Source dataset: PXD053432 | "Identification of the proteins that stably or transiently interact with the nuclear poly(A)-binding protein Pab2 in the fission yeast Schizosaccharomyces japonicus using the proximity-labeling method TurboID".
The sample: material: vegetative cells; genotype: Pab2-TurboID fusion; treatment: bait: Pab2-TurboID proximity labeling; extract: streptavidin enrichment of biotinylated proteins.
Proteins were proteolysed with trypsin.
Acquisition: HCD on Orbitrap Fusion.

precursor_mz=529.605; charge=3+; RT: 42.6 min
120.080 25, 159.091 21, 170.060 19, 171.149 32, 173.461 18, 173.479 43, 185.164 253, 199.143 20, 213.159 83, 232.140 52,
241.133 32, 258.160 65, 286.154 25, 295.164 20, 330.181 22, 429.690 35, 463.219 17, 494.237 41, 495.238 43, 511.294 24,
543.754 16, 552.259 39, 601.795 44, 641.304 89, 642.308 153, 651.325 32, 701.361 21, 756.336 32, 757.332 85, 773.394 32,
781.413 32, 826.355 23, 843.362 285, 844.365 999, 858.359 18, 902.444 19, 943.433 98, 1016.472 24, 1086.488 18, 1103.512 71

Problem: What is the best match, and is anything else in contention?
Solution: {"WVVVSNEFDHLNK": "secure"}

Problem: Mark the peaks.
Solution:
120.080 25 Imm-F, 159.091 21 Imm-W, 170.060 19 n/a, 171.149 32 n/a, 173.461 18 n/a, 173.479 43 n/a, 185.164 253 n/a, 199.143 20 n/a, 213.159 83 n/a, 232.140 52 n/a,
241.133 32 n/a, 258.160 65 a2, 286.154 25 b2, 295.164 20 n/a, 330.181 22 n/a, 429.690 35 n/a, 463.219 17 n/a, 494.237 41 n/a, 495.238 43 n/a, 511.294 24 y4,
543.754 16 y9-NH3 2+, 552.259 39 y9 2+, 601.795 44 y10 2+, 641.304 89 n/a, 642.308 153 n/a, 651.325 32 y11 2+, 701.361 21 n/a, 756.336 32 n/a, 757.332 85 n/a, 773.394 32 y6,
781.413 32 n/a, 826.355 23 n/a, 843.362 285 n/a, 844.365 999 n/a, 858.359 18 n/a, 902.444 19 y7, 943.433 98 n/a, 1016.472 24 y8, 1086.488 18 y9-NH3, 1103.512 71 y9

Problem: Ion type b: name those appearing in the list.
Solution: b2.

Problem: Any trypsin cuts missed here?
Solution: There are none.